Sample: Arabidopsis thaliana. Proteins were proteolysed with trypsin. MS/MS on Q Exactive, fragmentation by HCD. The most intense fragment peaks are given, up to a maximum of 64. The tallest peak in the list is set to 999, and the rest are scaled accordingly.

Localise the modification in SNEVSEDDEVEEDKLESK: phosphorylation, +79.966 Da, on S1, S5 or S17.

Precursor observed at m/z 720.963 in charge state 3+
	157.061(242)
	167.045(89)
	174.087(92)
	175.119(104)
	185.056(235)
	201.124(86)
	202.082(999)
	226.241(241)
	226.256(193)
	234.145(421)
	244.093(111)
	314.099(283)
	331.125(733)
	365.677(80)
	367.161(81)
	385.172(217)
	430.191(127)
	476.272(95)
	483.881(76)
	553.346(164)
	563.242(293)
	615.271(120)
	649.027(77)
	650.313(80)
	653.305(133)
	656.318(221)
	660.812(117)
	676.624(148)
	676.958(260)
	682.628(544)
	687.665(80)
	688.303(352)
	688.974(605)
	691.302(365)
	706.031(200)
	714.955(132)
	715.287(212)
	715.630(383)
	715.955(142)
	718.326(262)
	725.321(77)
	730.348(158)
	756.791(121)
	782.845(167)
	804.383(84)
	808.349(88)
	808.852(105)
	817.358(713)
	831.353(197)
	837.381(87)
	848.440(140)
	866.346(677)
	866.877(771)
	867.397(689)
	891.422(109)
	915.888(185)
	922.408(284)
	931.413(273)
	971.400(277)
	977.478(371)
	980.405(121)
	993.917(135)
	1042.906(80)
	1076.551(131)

The site that agrees with b2 at 202.082, b3 at 331.125 and y14 2+ at 866.346 is S5 and not S1. Take y2 at 234.145, y12 2+ at 718.326 and y8 at 977.478: this evidence fits S5 and not S17. The modification is placed on S5, which gives SNEVS(ph)EDDEVEEDKLESK.

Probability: 99%
Peaks accounted for: y2 +SK 234.145, y4 +LE 476.272, y7 +EDK 848.440, y8 +E 977.478, y9 +V 1076.551, y11 2+ +DE 660.812, y12 2+ +D 718.326, y13 2+ +E 782.845, y14 2+ +S(ph) 866.346, y15 2+ +V 915.888, y16 2+ +E 980.405, b2 +SN 202.082, b3 +E 331.125, b4 +V 430.191, y14-H3PO4 2+ 817.358, y16-H3PO4 2+ 931.413, y16-H2O 2+ 971.400, b2-NH3 185.056, b3-NH3 314.099, a2 174.087, p-H3PO4 3+ 688.303, p-H2O 3+ 714.955, p-NH3 3+ 715.287, int(NE) 244.093